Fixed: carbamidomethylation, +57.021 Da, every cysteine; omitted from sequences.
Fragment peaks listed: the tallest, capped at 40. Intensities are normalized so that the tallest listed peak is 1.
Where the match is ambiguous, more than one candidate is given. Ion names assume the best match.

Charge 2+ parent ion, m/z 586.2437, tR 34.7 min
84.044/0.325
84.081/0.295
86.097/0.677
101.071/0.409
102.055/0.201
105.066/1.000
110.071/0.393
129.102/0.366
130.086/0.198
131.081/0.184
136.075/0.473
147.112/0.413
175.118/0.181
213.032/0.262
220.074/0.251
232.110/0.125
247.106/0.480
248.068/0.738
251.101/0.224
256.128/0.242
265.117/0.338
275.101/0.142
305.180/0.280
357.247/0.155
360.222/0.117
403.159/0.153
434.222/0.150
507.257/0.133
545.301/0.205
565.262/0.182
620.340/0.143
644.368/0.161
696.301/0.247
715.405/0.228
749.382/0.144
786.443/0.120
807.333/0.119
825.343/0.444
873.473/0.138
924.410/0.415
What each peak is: 147.112 (y1) | 305.180 (y3) | 434.222 (y4) | 565.262 (y5) | 696.301 (y6) | 825.343 (y7) | 924.410 (y8) | 248.068 (b2) | 129.102 (y1-H2O) | 130.086 (y1-NH3) | 807.333 (y7-H2O) | 220.074 (a2) | 84.044 (Imm-E-H2O) | 84.081 (Imm-K-NH3) | 102.055 (Imm-E)
What it could be:
1) SCVEMMEGTK | 0.99
Chemical formula: C45H78N12O18S3 | Monoisotopic mass: 1170.4719 Da | Precursor error: +0.8 ppm | Cleavages seen: 7 of 9
Likely also present: EYQELM[Oxidation]NVK (2+, m/z 585.28): 360.222 (y3) | 507.257 (y4) | 620.340 (y5) | 749.382 (y6)

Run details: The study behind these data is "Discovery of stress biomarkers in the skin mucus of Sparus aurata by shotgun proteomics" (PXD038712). The sample originates from Sparus aurata. Sample details: material: skin mucus; treatment: hypoxia. The peptides result from digestion with trypsin. MS instrument: Q Exactive.